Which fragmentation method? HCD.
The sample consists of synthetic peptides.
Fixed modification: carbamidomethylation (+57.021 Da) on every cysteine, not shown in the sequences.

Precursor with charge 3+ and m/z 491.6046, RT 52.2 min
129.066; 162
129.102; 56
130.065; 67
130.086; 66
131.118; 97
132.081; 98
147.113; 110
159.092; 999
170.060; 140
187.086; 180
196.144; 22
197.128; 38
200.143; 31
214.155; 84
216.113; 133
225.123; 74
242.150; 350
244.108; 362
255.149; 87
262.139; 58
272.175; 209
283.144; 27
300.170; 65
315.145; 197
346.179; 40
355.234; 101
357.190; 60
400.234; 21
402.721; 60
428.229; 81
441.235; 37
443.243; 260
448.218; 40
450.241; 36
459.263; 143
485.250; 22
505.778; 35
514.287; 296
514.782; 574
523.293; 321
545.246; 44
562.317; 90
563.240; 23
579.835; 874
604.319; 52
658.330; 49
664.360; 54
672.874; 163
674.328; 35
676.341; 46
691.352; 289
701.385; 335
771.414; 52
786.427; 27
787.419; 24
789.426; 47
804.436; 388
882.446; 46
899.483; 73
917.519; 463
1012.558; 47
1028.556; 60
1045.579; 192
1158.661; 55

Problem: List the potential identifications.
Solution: AGWLQLLSRWDK - very high

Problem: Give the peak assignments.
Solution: 147.113 = y1 | 262.139 = y2 | 448.218 = y3 | 604.319 = y4 | 691.352 = y5 | 346.179 = y5^2 | 804.436 = y6 | 402.721 = y6^2 | 917.519 = y7 | 459.263 = y7^2 | 1045.579 = y8 | 523.293 = y8^2 | 1158.661 = y9 | 579.835 = y9^2 | 672.874 = y10^2 | 701.385 = y11^2 | 129.066 = b2 | 315.145 = b3 | 428.229 = b4 | 129.102 = y1-H2O | 130.086 = y1-NH3 | 674.328 = y5-NH3 | 786.427 = y6-H2O | 1028.556 = y8-NH3 | 514.287 = y8-H2O^2 | 514.782 = y8-NH3^2 | 664.360 = y10-NH3^2 | 400.234 = a4 | 214.155 = internal LQ-CO | 216.113 = internal GW-CO | 242.150 = internal LQ | 244.108 = internal GW | 272.175 = internal WL-CO | 300.170 = internal WL | 355.234 = internal LQL | 357.190 = internal GWL | 485.250 = internal GWLQ | 545.246 = internal SRWD | 159.092 = Imm-W

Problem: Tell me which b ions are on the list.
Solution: b2, b3 and b4.